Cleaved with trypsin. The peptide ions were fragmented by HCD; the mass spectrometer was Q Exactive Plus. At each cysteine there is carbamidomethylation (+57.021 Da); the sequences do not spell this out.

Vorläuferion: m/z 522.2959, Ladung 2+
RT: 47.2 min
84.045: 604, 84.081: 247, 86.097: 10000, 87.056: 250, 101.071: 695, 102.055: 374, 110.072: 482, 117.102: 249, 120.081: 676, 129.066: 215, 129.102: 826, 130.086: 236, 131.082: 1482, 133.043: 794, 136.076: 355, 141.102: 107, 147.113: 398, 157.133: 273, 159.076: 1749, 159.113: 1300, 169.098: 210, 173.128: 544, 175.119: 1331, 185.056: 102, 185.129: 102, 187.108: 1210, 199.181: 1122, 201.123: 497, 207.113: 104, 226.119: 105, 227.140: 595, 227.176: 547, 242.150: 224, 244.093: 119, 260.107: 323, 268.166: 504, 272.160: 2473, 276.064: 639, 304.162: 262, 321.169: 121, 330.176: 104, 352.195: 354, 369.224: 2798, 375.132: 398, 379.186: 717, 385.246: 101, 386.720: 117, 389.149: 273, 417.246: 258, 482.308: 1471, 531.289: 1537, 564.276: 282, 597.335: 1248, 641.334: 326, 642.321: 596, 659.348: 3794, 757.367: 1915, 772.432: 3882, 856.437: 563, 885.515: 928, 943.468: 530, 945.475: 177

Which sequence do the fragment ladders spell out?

A precursor at m/z 522.2959 with charge 2+ means a neutral mass of 1042.577 Da.

From a start of water plus a proton (19.018), the y ions read from the C-terminal end:
y1 175.119: +156.101 = R
y2 304.162: +129.043 = E
y3 417.246: +113.084 = L/I
y4 531.289: +114.043 = N
y5 659.348: +128.059 = Q
y6 772.432: +113.084 = L/I
y7 885.515: +113.083 = L/I
The whole peptide (MH+) lies 158.07 above the last y ion, matching possibly A + S, or G + T (order not shown)

b series, reading in from the N-terminus, initial value a proton (1.007):
b2 159.076: +158.069 = possibly A + S, or G + T (order not shown)
b3 272.160: +113.084 = L/I
b4 385.246: +113.086 = L/I

Putting the steps together: [158.069 Da]LLQNLER. This is not a full sequence. Mass does not tell L from I, so L stands for either.

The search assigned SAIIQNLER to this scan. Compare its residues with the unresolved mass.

158.069: SA, 158.069 by calculation
Calculated mass 1042.577 Da; observed 1042.577 Da.

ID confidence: 0.99
Fragment annotation:
86.097 → imm(L/I)
772.432 → y(6)
659.348 → y(5)
272.160 → b(3)
159.076 → b(2)
531.289 → y(4)
131.082 → a(2)
175.119 → y(1)
199.181 → II-CO internal
885.515 → y(7)
101.071 → imm(Q)
84.045 → imm(E-H2O)
642.321 → y(5)-NH3
227.176 → II internal
102.055 → imm(E)
641.334 → y(5)-H2O
157.133 → AI-CO internal
304.162 → y(2)
417.246 → y(3)
87.056 → imm(N)
242.150 → IQ internal
321.169 → y(5)-H2O 2+
386.720 → y(6) 2+
330.176 → y(5) 2+
185.129 → AI internal
385.246 → b(4)
Likely co-fragmented peptide: VSVCDIPPR, charge 2, m/z 521.77; its peaks: b(2) 187.108, y(3) 369.224, y(4) 482.308, y(5) 597.335, y(6) 757.367, y(7) 856.437, y(8) 943.468